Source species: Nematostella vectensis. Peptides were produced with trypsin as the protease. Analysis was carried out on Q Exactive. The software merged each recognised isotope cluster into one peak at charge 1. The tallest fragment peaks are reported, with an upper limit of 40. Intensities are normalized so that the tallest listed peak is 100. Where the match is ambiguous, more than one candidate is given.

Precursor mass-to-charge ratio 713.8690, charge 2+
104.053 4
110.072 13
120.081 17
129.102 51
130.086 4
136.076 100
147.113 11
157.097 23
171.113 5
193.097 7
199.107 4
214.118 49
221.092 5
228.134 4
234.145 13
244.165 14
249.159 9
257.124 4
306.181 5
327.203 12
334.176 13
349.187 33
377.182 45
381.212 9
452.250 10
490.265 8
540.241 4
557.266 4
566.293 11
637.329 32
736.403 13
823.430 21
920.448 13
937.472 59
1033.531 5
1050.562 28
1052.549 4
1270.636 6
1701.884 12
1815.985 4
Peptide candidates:
1. (+43.01)-LGYINSVANAFSK [highly likely, 90%]
Elemental formula: C64H99N17O20 | Monoisotopic mass: 1425.7252 Da | Precursor mass error: -1.2 ppm | Explained intensity: 87% | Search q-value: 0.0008 | Source protein: Oligomycin sensitivity conferral protein (NEMVEDRAFT_v1g94346, A7RV43) | Location: 118-130 | Precursor neutral mass: 1425.723 Da | Order not fixed by the main ion series: none
Peak labels: imm(F) 120.08 | a1 129.10 | y1-NH3 130.09 | imm(Y) 136.08 | y1 147.11 | b1 157.10 | VA internal 171.11 | GY-CO internal 193.10 | b2 214.12 | GY internal 221.09 | IN internal 228.13 | y2 234.15 | ANA internal 257.12 | GYI internal 334.18 | a3 349.19 | b3 377.18 | y3 381.21 | y4 452.25 | b4 490.27 | y5 566.29 | y6 637.33 | y7 736.40 | y8 823.43 | y9-NH3 920.45 | y9 937.47 | y10-NH3 1033.53 | y10 1050.56 | y12 1270.64